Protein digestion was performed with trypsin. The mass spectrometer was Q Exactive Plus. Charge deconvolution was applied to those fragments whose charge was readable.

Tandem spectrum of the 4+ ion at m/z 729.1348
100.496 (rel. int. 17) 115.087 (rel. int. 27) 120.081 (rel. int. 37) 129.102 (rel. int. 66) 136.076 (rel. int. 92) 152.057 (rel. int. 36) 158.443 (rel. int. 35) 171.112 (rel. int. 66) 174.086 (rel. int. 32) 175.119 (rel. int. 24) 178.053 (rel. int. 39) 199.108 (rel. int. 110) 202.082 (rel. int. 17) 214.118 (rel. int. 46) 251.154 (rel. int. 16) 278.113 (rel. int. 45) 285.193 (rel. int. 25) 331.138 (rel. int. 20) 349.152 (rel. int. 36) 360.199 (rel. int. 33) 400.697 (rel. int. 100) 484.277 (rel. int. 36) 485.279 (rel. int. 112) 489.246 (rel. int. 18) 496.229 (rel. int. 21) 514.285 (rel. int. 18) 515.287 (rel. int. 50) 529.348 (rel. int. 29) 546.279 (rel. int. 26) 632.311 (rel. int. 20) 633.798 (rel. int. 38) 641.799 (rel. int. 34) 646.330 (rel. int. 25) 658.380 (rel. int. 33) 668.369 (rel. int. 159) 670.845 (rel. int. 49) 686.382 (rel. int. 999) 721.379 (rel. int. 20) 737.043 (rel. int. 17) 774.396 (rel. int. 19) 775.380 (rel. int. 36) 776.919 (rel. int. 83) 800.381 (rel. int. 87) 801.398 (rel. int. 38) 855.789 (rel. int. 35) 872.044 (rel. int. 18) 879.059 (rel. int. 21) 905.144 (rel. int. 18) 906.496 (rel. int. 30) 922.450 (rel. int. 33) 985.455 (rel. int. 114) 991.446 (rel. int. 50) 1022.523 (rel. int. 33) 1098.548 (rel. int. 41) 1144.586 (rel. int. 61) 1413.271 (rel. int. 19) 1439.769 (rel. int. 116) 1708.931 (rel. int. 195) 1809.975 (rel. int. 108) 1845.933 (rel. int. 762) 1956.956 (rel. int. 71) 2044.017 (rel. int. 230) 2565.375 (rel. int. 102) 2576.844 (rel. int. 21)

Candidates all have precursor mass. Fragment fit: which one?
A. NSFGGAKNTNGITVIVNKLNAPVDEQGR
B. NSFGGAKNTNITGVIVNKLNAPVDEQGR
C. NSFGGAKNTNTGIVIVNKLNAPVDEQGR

B, peptide NSFGGAKNTNITGVIVNKLNAPVDEQGR.

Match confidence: very strong, 99%
Peak assignments: 120.081 is imm F; 174.086 is a2; 175.119 is y1; 202.082 is b2; 331.138 is b3-H2O; 349.152 is b3; 360.199 is y3; 400.697 is y7^2+; 489.246 is y4; 496.229 is b10^2+; 670.845 is y12^2+; 776.919 is y14^2+; 800.381 is y7; 855.789 is y25^3+; 985.455 is y9; 991.446 is b10; 1098.548 is y10; 1439.769 is y13; 1708.931 is y16; 1809.975 is y17; 2565.375 is y25